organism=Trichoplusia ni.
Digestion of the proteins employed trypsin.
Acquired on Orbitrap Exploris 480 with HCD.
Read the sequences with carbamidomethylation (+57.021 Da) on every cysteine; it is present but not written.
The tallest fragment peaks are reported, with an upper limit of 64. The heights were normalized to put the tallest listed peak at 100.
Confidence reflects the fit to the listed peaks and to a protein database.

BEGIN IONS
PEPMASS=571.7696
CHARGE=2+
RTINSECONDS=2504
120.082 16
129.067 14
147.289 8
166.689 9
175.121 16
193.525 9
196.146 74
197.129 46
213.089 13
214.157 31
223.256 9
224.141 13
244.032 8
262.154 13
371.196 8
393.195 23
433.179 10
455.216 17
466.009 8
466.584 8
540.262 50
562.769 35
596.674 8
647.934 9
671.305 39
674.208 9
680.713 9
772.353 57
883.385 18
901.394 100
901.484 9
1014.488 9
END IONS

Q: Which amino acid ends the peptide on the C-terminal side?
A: Arginine [R].

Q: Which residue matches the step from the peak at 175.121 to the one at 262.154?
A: Subtraction gives 87.033, which matches the residue mass of serine (S) (87.032).

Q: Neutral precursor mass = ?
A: The calculation (m/z − 1.00728) × 2 returns 1141.525 Da.

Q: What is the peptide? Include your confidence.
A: QIETMFMSR
Confidence: near certain
Competing matches: none

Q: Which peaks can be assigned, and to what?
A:
immonium F	120.082
y_1	175.121
a_2	214.157
b_2-H2O	224.141
y_2	262.154
b_3	371.196
y_3	393.195
b_4-NH3	455.216
y_4	540.262
parent-H2O 2+	562.769
y_5	671.305
y_6	772.353
y_7-H2O	883.385
y_7	901.394
y_8	1014.488

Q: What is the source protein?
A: non-specific serine/threonine protein kinase (LOC113507599, A0A7E5WZD4), residues 38 to 46.

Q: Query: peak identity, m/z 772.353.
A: The peak at m/z 772.353 belongs to y_6, i.e. the last 6 residues (TMFMSR), charge 1+.

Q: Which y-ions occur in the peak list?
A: y1, y2, y3, y4, y5, y6, y7 and y8.

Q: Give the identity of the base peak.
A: Peak at m/z 901.394, assigned y_7: the last 7 residues (ETMFMSR), charge 1+.